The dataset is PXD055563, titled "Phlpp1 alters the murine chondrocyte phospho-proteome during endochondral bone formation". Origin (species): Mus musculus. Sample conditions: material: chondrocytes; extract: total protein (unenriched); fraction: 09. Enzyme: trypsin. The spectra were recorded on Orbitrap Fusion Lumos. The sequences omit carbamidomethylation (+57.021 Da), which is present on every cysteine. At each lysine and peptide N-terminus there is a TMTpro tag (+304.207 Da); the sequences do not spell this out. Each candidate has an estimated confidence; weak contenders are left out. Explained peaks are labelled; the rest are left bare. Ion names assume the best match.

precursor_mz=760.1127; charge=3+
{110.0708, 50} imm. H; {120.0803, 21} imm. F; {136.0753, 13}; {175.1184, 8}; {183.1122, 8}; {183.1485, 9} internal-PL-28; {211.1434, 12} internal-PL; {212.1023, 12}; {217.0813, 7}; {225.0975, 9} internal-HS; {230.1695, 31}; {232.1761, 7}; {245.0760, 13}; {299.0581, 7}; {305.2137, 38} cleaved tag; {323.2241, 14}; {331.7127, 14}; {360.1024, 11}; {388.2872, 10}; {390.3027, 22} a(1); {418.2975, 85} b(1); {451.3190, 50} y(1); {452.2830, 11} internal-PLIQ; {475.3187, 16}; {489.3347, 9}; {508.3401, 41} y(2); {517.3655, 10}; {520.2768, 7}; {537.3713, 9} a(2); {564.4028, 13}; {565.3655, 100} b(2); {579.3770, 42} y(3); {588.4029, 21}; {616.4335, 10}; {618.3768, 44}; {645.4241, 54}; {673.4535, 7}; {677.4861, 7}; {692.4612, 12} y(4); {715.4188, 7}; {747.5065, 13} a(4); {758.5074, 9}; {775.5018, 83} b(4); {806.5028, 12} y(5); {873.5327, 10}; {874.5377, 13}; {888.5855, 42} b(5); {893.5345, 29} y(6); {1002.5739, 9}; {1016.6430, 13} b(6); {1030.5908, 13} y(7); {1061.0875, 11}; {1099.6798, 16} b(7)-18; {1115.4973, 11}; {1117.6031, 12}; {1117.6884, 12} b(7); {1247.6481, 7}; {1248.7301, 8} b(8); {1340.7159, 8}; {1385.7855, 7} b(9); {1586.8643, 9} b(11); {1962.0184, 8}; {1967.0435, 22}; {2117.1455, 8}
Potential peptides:
- LFPLIQTMHSNLAGK	very strong
Modifications: only the fixed ones; Formula: C92[13C]14H174N22[15N]4O26S; Error: -0.1 ppm; Intensity explained: 61%; From protein: Polyadenylate-binding protein (Pabpc4, Q6PHQ9); Residues: 591-605; Taxon: Mus musculus; Residues the ladder does not order: P3-L4